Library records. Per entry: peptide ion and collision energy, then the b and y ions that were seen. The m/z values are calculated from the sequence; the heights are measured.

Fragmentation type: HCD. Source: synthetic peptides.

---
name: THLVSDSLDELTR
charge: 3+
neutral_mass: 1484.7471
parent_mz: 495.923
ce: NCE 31
moz: [175.119, 239.114, 276.167, 352.198, 370.682, 389.251, 451.266, 518.293, 538.298, 633.320, 653.325, 740.357, 746.404, 853.441]
RelativeIntensity: [0.170, 0.140, 0.180, 0.220, 0.040, 0.320, 0.140, 0.340, 0.040, 1.000, 0.150, 0.320, 0.080, 0.020]
ion: ["y(1)", "b(2)", "y(2)", "b(3)", "b(7)++", "y(3)", "b(4)", "y(4)", "b(5)", "y(5)", "b(6)", "b(7)", "y(6)", "b(8)"]

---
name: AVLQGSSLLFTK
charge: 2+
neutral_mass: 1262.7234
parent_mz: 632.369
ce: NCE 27
moz: [147.113, 171.113, 248.160, 284.197, 395.229, 412.255, 469.277, 490.774, 508.313, 547.316, 556.309, 596.850, 621.397, 708.429, 756.425, 795.461, 852.483, 869.509, 980.541, 1093.625]
RelativeIntensity: [0.050, 0.580, 0.140, 0.270, 0.200, 0.090, 0.030, 0.210, 0.110, 0.700, 0.010, 0.020, 0.040, 0.080, 0.010, 0.120, 1.000, 0.020, 0.410, 0.290]
ion: ["y(1)", "b(2)", "y(2)", "b(3)", "y(3)", "b(4)", "b(5)", "y(9)++", "y(4)", "y(10)++", "b(6)", "y(11)++", "y(5)", "y(6)", "b(8)", "y(7)", "y(8)", "b(9)", "y(9)", "y(10)"]

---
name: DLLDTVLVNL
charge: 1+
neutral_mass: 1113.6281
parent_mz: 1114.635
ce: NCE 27
moz: [229.118, 246.145, 342.202, 457.229, 558.277, 657.345, 770.429, 869.498]
RelativeIntensity: [0.074, 0.074, 0.149, 0.160, 0.340, 1.000, 0.862, 0.436]
ion: ["b(2)", "y(2)", "b(3)", "b(4)", "b(5)", "b(6)", "b(7)", "b(8)"]

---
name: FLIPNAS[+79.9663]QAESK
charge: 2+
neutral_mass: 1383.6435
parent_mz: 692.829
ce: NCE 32
moz: [147.113, 234.145, 261.160, 363.187, 374.244, 434.225, 506.211, 562.283, 562.753, 729.281, 1011.414, 1124.498]
RelativeIntensity: [0.130, 0.120, 1.000, 0.020, 0.030, 0.030, 0.340, 0.060, 0.050, 0.030, 0.470, 0.040]
ion: ["y(1)", "y(2)", "b(2)", "y(3)", "b(3)", "y(4)", "y(9)++", "y(5)", "y(10)++", "y(6)", "y(9)", "y(10)"]

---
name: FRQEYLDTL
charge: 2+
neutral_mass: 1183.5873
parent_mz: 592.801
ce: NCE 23
moz: [132.102, 233.150, 304.177, 348.177, 362.674, 419.216, 432.235, 461.261, 476.730, 527.254, 561.278, 624.324, 724.341, 837.425, 881.425, 952.452, 1053.500]
RelativeIntensity: [0.200, 0.590, 0.040, 0.170, 0.030, 0.060, 0.030, 0.060, 0.220, 1.000, 0.170, 0.050, 0.350, 0.670, 0.020, 0.860, 0.360]
ion: ["y(1)", "y(2)", "b(2)", "y(3)", "b(5)++", "b(6)++", "b(3)", "y(4)", "b(7)++", "b(8)++", "b(4)", "y(5)", "b(5)", "b(6)", "y(7)", "b(7)", "b(8)"]

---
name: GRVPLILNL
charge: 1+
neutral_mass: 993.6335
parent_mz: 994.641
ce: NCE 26
moz: [313.198, 523.335, 636.419, 682.450, 749.503, 781.518, 863.546, 937.619]
RelativeIntensity: [0.476, 0.381, 0.333, 1.000, 0.381, 0.428, 0.857, 0.286]
ion: ["b(3)", "b(5)", "b(6)", "y(6)", "b(7)", "y(7)", "b(8)", "y(8)"]

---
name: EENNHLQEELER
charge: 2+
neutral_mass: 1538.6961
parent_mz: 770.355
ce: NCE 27
moz: [175.119, 417.246, 527.270, 546.288, 584.291, 624.237, 641.313, 675.331, 705.834, 737.321, 803.389, 916.473, 1053.532]
RelativeIntensity: [0.400, 0.200, 0.400, 0.200, 0.400, 0.400, 1.000, 0.400, 0.400, 0.200, 0.800, 0.800, 0.400]
ion: ["y(1)", "y(3)", "y(8)++", "y(4)", "y(9)++", "b(5)", "y(10)++", "y(5)", "y(11)++", "b(6)", "y(6)", "y(7)", "y(8)"]

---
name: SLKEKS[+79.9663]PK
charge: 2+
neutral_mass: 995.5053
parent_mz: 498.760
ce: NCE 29
moz: [147.113, 201.123, 244.166, 398.702, 455.244, 458.261, 539.259, 586.356, 668.302, 796.396]
RelativeIntensity: [0.410, 0.220, 1.000, 0.570, 0.150, 0.360, 0.120, 0.240, 0.190, 0.430]
ion: ["y(1)", "b(2)", "y(2)", "y(6)++", "y(7)++", "b(4)", "y(4)", "b(5)", "y(5)", "y(6)"]

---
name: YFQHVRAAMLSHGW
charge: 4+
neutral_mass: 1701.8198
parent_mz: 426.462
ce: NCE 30
moz: [205.097, 262.119, 300.150, 301.493, 311.139, 325.172, 365.671, 399.178, 416.217, 422.217, 439.198, 451.735, 464.903, 481.243, 486.210, 487.254, 513.926, 514.758, 552.774, 564.293, 576.257, 599.294, 609.316, 632.822, 652.832, 675.325, 696.851, 730.334, 801.371, 872.408, 973.500, 1104.541]
RelativeIntensity: [0.280, 0.420, 0.030, 0.010, 0.100, 0.100, 0.010, 0.390, 0.260, 0.240, 0.040, 0.420, 0.030, 0.020, 0.490, 1.000, 0.400, 0.170, 0.170, 0.220, 0.030, 0.230, 0.060, 0.600, 0.040, 0.020, 0.090, 0.060, 0.020, 0.010, 0.060, 0.020]
ion: ["y(1)", "y(2)", "y(5)++", "b(7)+++", "b(2)", "b(8)+++", "y(6)++", "y(3)", "b(6)++", "y(11)+++", "b(3)", "b(7)++", "y(12)+++", "b(12)+++", "y(4)", "b(8)++", "y(13)+++", "y(9)++", "b(9)++", "y(10)++", "b(4)", "y(5)", "b(10)++", "y(11)++", "b(11)++", "b(5)", "y(12)++", "y(6)", "y(7)", "y(8)", "b(8)", "b(9)"]

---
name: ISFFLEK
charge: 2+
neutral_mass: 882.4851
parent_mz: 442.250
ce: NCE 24
moz: [147.113, 201.123, 276.155, 342.192, 389.239, 495.260, 536.308, 683.376, 770.408]
RelativeIntensity: [0.030, 0.250, 0.060, 0.030, 0.070, 0.020, 0.130, 0.550, 1.000]
ion: ["y(1)", "b(2)", "y(2)", "y(5)++", "y(3)", "b(4)", "y(4)", "y(5)", "y(6)"]

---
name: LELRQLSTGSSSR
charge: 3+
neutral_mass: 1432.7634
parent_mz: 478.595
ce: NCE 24
moz: [175.119, 243.134, 262.151, 297.646, 320.692, 341.162, 349.183, 377.235, 420.751, 436.215, 471.274, 493.237, 512.319, 539.784, 594.284, 596.326, 640.378, 660.847, 681.316, 753.462, 794.400, 840.494, 941.541]
RelativeIntensity: [0.020, 0.250, 0.010, 0.080, 0.080, 0.030, 0.070, 0.080, 0.080, 0.150, 0.020, 0.470, 0.010, 0.090, 0.470, 1.000, 0.170, 0.400, 0.270, 0.130, 0.020, 0.100, 0.010]
ion: ["y(1)", "b(2)", "y(2)", "y(6)++", "b(5)++", "y(7)++", "y(3)", "b(6)++", "b(7)++", "y(4)", "b(8)++", "y(5)", "b(4)", "y(10)++", "y(6)", "y(11)++", "b(5)", "y(12)++", "y(7)", "b(6)", "y(8)", "b(7)", "b(8)"]